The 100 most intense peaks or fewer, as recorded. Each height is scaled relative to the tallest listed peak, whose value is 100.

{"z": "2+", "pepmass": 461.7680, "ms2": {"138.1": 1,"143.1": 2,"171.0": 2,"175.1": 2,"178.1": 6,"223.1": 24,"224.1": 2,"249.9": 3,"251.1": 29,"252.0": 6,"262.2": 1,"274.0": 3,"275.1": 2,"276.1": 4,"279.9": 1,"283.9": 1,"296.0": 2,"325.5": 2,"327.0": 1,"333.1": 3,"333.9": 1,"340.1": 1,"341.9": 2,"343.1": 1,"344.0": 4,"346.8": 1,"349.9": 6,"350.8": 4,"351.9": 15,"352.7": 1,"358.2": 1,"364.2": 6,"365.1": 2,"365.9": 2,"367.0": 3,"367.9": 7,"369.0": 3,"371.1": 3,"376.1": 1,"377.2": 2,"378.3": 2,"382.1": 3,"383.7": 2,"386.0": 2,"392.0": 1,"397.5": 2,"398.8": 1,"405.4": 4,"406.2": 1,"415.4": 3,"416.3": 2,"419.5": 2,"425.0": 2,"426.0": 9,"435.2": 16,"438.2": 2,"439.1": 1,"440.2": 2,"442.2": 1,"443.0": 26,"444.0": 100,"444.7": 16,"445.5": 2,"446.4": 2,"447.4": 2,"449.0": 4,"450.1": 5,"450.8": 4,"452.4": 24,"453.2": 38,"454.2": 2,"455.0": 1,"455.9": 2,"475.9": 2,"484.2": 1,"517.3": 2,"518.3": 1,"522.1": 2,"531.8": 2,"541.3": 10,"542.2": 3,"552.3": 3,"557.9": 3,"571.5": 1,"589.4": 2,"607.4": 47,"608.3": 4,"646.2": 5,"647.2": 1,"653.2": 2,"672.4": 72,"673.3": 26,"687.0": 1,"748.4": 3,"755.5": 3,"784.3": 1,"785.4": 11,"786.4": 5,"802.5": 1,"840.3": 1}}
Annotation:
371.1 → y3 +PVR
541.3 → y5 +GL
672.4 → y6 +M
785.4 → y7 +I
251.1 → b2 +HI
382.1 → b3 +M
552.3 → b5 +GL
748.4 → b7 +PV
364.2 → b3-18
223.1 → a2
453.2 → precursor-18^2+
365.1 → b3-18 iso1
542.2 → y5 iso1
673.3 → y6 iso1
786.4 → y7 iso1
Putative IDs:
* HIMGLPVR (secure)
Molecular formula: C41H71N13O9S
Calculated mass: 921.5218 Da
Cleavages seen: 5 of 7
Protein's organism: Chlamydomonas reinhardtii
Neutral mass: 921.521 Da

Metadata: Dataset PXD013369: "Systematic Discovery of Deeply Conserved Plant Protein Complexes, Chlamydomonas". Sample species: Chlamydomonas reinhardtii. Recorded for this sample: run type: fraction series; strain: UTEX 2337 (cell wall-less); material: whole cells; extract: nuclear extract (CelLytic PN kit); method: size exclusion fractionation (BioSep-SEC-s4000), Orbitrap Fusion; fraction: 14. Digestion enzyme: trypsin. MS2 resolution: low (0.5 m/z tolerance).